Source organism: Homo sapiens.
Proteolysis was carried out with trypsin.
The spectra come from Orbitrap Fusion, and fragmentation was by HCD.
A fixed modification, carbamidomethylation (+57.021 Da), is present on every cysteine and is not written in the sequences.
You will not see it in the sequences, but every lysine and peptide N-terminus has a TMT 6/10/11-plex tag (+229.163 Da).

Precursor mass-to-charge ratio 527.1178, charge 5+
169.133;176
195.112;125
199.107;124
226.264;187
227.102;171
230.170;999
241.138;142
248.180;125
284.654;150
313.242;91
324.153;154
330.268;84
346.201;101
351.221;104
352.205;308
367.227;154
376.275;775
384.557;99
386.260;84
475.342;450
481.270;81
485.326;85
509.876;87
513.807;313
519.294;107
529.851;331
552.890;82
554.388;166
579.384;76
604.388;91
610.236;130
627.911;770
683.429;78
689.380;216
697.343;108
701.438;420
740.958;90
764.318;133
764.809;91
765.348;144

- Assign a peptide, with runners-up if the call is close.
  HNSEKPPEPVKPEVK
Posterior probability: 99%

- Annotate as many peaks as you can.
  195.112 internal PP | 199.107 internal PE-CO | 227.102 internal PE | 230.170 cleaved tag | 241.138 b2²⁺ | 284.654 b3²⁺ | 324.153 internal PPE | 351.221 y4²⁺ | 352.205 b5³⁺ | 367.227 b1 | 376.275 y1 | 384.557 b6³⁺ | 475.342 y2 | 481.270 b2 | 519.294 b5-NH3²⁺ | 529.851 y5²⁺ | 554.388 internal PVK | 579.384 y6²⁺ | 604.388 y3 | 627.911 y7²⁺ | 683.429 y4-H2O | 689.380 b8²⁺ | 697.343 b4 | 701.438 y4 | 740.958 y9²⁺